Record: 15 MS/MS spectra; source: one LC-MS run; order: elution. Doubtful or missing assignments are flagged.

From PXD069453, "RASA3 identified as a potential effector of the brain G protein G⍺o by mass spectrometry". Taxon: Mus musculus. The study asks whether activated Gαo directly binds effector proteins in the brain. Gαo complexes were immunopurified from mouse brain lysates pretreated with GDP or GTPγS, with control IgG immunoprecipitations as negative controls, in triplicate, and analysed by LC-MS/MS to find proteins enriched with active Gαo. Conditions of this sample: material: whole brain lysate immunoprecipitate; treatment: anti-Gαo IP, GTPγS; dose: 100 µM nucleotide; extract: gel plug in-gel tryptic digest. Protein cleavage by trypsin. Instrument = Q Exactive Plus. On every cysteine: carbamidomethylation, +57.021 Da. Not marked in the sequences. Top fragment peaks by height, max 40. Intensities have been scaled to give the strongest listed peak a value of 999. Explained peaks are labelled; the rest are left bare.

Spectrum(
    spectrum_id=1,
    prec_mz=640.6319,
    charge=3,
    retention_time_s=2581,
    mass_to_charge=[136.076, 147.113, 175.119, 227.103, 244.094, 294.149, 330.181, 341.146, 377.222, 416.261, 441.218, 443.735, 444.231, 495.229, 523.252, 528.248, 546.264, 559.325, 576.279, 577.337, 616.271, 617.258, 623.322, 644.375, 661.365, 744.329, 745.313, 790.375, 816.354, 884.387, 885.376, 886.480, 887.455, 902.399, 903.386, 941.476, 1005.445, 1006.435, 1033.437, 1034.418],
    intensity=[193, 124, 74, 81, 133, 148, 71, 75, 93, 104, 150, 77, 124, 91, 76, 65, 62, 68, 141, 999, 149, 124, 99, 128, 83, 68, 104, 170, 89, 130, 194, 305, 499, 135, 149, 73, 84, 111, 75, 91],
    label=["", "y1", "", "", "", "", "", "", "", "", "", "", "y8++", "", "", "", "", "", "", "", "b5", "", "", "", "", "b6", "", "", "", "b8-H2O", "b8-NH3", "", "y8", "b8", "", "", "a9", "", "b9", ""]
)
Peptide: ERNTDQASMPEN(deam)TVAQK - 0.40; alternatively ERNTDQASMPENTVAQ(deam)K - 0.40
Same sequence; the site is what is uncertain.

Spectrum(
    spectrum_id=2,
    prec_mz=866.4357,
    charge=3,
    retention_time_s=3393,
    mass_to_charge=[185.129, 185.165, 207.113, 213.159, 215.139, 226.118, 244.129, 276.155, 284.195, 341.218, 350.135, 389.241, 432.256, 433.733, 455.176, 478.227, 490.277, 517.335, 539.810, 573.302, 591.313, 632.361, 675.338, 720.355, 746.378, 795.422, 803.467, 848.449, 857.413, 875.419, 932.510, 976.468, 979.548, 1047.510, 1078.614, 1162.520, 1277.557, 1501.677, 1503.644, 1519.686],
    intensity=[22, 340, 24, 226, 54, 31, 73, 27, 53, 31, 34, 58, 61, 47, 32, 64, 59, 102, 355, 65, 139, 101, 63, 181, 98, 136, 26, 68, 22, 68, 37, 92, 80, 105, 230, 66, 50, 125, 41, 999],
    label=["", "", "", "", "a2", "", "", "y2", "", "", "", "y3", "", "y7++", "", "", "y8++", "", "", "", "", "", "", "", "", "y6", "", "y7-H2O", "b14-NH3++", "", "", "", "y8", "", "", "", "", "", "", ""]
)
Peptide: ELELQISMRQEMELAMKM(ox)LEK via the M+1 peak - 0.45; alternatively ELELQISMRQEMELAM(ox)KMLEK via the M+1 peak - 0.25
Same sequence; the site is what is uncertain.

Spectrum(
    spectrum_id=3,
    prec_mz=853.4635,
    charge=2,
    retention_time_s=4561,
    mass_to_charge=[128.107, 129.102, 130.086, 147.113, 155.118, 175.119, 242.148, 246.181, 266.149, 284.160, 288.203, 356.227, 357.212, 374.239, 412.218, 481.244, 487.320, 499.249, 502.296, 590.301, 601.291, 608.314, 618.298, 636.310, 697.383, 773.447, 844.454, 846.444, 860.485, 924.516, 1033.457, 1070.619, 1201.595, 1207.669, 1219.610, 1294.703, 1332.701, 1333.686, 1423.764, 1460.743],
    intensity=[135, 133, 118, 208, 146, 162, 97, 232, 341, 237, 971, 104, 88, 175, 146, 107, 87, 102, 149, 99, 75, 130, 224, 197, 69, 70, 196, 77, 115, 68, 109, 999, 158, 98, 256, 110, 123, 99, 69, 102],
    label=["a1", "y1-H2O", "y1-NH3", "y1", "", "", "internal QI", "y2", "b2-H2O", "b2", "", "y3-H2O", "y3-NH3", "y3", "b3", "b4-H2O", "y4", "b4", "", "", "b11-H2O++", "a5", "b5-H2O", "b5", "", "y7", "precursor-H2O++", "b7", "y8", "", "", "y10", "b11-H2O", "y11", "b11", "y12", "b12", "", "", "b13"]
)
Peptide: (ac)-LQQSHPLSASQIQVK - 0.85

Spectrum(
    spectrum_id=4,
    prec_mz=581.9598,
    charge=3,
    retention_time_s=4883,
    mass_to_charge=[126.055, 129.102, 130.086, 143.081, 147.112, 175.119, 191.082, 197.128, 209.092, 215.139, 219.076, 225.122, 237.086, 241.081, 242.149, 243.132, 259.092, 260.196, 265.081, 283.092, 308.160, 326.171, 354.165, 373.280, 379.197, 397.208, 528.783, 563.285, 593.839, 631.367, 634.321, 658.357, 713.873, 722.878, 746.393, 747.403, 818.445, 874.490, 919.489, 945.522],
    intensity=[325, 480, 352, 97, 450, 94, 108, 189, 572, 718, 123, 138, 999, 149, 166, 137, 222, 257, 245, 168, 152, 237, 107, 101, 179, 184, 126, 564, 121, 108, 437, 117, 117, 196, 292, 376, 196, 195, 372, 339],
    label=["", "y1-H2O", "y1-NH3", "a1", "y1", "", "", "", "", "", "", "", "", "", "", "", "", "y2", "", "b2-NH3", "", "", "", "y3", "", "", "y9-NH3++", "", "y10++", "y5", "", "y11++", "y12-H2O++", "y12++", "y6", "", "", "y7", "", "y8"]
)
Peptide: (ac)-QEEELQAKDEELLK - 0.75

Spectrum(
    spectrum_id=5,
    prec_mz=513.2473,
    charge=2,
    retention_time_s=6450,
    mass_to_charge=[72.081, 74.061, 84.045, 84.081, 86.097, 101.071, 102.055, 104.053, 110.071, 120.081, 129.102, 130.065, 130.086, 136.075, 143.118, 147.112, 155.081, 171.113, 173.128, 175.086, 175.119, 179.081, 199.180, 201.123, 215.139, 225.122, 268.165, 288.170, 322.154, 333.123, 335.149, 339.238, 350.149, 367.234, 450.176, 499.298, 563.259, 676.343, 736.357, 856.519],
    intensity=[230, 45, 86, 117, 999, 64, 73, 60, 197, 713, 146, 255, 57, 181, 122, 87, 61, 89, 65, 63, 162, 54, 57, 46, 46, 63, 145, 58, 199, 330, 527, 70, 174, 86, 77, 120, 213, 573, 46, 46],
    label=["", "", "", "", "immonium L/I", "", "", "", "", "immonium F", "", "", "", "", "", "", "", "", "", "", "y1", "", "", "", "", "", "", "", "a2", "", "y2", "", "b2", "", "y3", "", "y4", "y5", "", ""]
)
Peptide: FW(ox)LIDCR - 0.75

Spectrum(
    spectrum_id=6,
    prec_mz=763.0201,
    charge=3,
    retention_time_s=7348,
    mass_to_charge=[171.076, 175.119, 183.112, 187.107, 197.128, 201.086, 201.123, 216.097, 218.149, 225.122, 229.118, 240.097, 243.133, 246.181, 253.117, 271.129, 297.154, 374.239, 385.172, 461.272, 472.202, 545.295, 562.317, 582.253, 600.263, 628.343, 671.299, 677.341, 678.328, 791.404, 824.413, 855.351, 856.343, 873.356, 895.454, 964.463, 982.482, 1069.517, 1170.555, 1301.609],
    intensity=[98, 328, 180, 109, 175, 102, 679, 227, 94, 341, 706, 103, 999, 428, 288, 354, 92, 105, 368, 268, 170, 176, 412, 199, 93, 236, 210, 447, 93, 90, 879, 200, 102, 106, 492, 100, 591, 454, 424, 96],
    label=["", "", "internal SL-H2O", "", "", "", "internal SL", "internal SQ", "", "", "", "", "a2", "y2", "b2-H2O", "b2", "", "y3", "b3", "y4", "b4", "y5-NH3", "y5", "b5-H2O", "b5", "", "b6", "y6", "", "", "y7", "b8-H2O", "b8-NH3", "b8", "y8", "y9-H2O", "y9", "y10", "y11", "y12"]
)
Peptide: (ac)-DLNSQADSLMTSSAFDTSQVK - 0.90

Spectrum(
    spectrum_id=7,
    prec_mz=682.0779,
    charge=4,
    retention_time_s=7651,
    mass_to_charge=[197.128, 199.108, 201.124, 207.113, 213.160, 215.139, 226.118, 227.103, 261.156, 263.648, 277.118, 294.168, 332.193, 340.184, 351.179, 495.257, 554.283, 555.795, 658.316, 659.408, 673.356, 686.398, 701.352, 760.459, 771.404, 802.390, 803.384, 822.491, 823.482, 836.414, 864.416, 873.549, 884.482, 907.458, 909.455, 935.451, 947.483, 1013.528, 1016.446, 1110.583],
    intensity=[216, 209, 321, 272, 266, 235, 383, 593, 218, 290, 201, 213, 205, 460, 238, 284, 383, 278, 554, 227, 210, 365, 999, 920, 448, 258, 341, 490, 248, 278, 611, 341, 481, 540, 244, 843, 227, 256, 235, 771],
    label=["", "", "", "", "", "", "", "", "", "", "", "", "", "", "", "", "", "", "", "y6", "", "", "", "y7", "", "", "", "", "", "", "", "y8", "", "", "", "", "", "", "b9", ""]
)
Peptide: (ac)-KKTDDDAEAICSMCNALTTAQIVK - 0.20; alternatively K(ac)KTDDDAEAICSMCNALTTAQIVK - 0.05
Same sequence; the site is what is uncertain.

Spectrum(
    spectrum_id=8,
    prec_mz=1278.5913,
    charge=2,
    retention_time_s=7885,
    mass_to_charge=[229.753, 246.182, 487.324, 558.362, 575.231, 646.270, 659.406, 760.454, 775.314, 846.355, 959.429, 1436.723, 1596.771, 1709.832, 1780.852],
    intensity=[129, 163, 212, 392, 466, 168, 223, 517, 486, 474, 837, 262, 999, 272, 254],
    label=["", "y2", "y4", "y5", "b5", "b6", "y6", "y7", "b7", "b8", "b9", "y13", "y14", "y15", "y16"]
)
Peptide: KTDDDAEAICSMCNALTTAQIVK via the M+1 peak - 0.99

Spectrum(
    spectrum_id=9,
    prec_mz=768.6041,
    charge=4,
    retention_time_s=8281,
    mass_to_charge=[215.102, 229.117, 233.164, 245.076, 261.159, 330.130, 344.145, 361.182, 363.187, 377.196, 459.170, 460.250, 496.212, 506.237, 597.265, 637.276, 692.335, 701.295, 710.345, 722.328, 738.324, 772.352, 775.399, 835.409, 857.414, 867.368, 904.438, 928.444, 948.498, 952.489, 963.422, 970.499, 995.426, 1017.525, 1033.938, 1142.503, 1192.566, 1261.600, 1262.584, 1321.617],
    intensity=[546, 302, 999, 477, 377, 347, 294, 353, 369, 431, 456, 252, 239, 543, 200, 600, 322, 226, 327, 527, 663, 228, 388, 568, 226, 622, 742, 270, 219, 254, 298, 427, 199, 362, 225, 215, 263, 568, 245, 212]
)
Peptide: unknown

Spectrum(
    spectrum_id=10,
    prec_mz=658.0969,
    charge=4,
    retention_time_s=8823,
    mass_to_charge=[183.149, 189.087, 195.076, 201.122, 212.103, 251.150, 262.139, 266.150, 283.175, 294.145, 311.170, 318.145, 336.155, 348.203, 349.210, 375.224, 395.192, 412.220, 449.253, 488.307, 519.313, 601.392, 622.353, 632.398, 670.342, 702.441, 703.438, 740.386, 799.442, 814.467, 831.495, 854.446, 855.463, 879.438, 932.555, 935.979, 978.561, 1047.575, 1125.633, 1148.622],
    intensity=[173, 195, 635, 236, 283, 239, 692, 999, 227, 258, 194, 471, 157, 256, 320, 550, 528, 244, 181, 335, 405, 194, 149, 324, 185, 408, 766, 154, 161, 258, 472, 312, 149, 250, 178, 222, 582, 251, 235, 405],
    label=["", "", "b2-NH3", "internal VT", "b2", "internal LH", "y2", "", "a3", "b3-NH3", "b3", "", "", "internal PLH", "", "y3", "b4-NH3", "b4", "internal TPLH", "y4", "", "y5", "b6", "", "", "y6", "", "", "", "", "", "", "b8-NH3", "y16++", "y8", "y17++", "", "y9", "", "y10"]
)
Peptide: (+26)-QGVTPLHLASQEGHTDMVTLLLDK - 0.80

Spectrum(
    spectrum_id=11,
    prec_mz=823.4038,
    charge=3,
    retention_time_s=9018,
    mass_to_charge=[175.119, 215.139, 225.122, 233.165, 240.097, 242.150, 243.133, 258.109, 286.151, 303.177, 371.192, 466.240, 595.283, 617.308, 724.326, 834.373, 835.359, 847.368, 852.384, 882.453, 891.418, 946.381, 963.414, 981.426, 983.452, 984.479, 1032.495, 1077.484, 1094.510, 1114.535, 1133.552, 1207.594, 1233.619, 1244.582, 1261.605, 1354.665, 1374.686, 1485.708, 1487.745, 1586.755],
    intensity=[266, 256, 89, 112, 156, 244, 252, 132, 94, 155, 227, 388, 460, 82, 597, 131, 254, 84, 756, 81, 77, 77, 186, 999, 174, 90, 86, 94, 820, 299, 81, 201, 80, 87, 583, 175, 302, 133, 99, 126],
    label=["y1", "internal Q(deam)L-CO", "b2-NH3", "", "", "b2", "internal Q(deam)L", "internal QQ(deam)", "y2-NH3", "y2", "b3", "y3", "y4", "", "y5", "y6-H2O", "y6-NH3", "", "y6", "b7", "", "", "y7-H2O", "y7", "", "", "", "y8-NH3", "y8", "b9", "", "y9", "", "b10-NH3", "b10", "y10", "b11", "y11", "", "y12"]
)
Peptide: LQQ(deam)LFNHTMFILEQEEYQR - 0.70; alternatively LQ(deam)QLFNHTMFILEQEEYQR - 0.25
Same sequence; the site is what is uncertain.

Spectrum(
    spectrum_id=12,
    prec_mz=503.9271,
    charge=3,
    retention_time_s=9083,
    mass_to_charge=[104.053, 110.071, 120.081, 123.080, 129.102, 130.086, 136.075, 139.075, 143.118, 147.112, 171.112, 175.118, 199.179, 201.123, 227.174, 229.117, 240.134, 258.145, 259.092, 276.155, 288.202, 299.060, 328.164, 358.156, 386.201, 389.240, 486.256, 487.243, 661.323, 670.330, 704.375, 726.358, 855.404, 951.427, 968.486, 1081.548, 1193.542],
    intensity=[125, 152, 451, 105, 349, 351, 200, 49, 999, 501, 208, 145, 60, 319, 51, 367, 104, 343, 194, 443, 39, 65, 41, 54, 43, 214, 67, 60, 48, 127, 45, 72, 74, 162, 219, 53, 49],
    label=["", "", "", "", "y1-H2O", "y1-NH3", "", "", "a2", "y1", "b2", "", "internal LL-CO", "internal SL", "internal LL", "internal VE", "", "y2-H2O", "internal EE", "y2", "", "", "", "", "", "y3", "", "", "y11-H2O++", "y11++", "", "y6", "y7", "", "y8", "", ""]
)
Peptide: AVEELLESLDLEK with a sodium ion in place of a proton (+21.982 Da) (unlocalised) - 0.90

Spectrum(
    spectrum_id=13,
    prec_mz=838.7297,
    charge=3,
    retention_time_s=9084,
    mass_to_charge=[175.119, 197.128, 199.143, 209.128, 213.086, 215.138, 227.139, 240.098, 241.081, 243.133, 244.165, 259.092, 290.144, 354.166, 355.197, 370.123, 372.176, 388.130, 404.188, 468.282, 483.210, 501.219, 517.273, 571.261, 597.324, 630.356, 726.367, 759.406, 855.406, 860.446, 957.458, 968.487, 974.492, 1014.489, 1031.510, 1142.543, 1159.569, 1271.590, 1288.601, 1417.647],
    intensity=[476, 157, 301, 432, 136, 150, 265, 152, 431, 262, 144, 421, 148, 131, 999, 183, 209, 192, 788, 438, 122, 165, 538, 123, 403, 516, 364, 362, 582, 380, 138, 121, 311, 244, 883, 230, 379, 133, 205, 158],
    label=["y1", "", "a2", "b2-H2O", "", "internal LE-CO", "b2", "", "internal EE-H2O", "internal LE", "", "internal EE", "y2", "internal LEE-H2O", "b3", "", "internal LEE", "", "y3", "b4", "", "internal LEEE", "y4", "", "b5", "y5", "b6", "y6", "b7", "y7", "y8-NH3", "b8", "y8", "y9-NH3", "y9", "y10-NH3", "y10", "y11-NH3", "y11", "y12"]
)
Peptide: (ac)-IAQLEEELEEEQGNTELINDR - 0.85

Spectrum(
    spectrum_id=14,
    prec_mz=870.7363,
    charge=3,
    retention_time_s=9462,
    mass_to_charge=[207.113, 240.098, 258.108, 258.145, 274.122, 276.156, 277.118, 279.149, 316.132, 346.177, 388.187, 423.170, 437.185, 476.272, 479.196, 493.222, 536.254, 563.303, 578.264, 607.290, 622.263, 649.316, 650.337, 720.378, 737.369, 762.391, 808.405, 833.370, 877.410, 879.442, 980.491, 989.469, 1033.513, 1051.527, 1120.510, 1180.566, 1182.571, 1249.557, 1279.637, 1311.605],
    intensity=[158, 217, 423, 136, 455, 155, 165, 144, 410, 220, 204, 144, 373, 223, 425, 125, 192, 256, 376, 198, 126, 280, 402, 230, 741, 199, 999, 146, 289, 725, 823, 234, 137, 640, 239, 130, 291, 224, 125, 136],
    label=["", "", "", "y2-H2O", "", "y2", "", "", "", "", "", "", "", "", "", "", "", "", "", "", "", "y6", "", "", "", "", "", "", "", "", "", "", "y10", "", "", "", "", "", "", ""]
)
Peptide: M(ox)AENSLSDGGPADSVEAAKNASNTEK via the M+1 peak - 0.40; alternatively MAENSLSDGGP(ox)ADSVEAAKNASNTEK via the M+1 peak - 0.10; alternatively HTDLECPSPVCEHSTISLRSER - 0.10

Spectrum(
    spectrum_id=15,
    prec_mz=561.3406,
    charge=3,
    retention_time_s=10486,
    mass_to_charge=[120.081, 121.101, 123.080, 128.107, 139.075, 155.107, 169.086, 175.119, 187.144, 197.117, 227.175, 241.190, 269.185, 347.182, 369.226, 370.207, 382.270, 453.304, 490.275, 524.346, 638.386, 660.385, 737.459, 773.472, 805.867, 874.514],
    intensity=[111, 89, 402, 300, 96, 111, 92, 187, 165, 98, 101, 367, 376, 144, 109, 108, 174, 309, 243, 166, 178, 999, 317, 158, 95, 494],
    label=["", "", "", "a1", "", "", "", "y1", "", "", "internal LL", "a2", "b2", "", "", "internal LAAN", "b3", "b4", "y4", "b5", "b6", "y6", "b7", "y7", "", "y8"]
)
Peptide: (ac)-LLLAANVATLGLLMAR - 0.85